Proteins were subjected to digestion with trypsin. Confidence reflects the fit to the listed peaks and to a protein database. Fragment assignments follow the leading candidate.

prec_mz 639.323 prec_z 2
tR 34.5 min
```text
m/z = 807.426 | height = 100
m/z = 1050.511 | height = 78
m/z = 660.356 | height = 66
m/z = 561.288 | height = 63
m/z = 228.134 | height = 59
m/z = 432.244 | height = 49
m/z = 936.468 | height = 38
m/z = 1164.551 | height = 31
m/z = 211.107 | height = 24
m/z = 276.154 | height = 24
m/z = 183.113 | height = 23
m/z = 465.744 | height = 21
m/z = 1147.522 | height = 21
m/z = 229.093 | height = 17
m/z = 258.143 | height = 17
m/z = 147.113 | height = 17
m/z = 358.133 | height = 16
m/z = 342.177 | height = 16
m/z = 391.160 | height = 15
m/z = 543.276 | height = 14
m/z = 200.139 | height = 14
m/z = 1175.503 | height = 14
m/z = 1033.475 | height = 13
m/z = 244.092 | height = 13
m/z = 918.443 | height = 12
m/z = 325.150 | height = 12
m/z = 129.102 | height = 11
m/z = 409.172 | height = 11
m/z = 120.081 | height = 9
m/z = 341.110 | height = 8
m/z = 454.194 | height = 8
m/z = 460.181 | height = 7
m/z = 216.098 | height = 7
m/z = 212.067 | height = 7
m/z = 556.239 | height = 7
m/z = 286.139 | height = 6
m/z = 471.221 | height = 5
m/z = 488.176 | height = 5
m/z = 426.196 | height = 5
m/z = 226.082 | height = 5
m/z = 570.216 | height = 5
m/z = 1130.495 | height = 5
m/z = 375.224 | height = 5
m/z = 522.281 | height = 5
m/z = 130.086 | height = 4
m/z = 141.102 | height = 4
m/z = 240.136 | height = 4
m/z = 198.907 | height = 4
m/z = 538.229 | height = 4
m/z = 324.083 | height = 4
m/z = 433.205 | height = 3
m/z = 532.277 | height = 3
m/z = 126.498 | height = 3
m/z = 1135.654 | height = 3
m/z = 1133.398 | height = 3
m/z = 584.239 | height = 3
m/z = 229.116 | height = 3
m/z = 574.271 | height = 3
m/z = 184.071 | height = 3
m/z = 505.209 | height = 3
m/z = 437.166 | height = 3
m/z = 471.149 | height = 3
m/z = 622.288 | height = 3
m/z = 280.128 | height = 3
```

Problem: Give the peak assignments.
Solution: 147.113: y1 +K, 276.154: y2 +E, 375.224: y3 +V, 432.244: y4 +G, 561.288: y5 +E, 660.356: y6 +V, 807.426: y7 +F, 936.468: y8 +E, 1050.511: y9 +N, 1164.551: y10 +N, 228.134: b2 +IN, 342.177: b3 +N, 471.221: b4 +E, 129.102: y1-H2O, 130.086: y1-NH3, 258.143: y2-H2O, 543.276: y5-H2O, 1033.475: y9-NH3, 1147.522: y10-NH3, 574.271: y10-NH3^2+, 211.107: b2-NH3, 325.150: b3-NH3, 454.194: b4-NH3, 200.139: a2, 216.098: int. NE-CO, 226.082: int. NE-H2O, 229.093: int. NN, 229.116: int. VE, 244.092: int. NE, 286.139: int. VEG, 358.133: int. NNE, 391.160: int. NEF, 433.205: int. FVEG, 120.081: imm(F)

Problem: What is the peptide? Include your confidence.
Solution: INNEFVEGVEK (0.99)

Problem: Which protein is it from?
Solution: Aldehyde dehydrogenase (SMACR_08869, A0A8S8ZEQ2), residues 25 to 35.

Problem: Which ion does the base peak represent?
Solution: The ion y7 accounts for m/z 807.426: the last 7 residues (FVEGVEK), charge 1+.

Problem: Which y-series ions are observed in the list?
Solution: y1, y2, y3, y4, y5, y6, y7, y8, y9 and y10.

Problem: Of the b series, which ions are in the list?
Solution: b2, b3 and b4.